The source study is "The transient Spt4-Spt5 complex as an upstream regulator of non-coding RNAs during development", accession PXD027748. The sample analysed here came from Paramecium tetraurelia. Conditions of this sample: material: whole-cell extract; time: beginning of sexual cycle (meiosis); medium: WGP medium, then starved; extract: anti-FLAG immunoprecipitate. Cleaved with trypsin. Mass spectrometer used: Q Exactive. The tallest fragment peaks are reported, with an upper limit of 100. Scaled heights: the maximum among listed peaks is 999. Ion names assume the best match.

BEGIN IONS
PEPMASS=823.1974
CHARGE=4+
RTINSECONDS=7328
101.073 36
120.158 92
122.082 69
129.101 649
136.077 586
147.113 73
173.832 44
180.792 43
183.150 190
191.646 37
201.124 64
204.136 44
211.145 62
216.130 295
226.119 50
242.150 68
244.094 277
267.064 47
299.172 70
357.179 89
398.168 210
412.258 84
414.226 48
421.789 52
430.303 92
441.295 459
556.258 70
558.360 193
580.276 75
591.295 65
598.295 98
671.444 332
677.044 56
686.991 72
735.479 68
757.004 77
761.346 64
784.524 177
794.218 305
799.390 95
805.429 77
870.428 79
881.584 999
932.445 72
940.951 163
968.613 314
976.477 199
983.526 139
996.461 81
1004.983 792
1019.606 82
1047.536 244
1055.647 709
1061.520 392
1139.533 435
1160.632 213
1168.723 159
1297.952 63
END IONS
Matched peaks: 881.584 -> y8, 1004.983 -> b18++, 1055.647 -> y10, 129.101 -> y1-H2O, 136.077 -> imm(Y), 441.295 -> y8++, 1139.533 -> b10, 1061.520 -> b19++, 671.444 -> y6, 968.613 -> y9, 244.094 -> internal QD, 398.168 -> internal PGQD, 976.477 -> b9, 558.360 -> y5, 183.150 -> internal PI-CO, 784.524 -> y7, 940.951 -> b17++, 1168.723 -> y11, 430.303 -> y4, 412.258 -> internal IIQG, 996.461 -> b18-NH3++, 147.113 -> y1, 932.445 -> b17-NH3++, 299.172 -> internal IQG, 242.150 -> internal QL, 201.124 -> internal SI, 211.145 -> internal PI
Best match: SKPGQDSIYYLAGENKEQLLSSPIIQGLIK [90%]
Modified residues: none
Formula: C148H241N37O47
Backbone bonds with an ion: 13 of 29
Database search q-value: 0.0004
Neutral mass: 3288.760 Da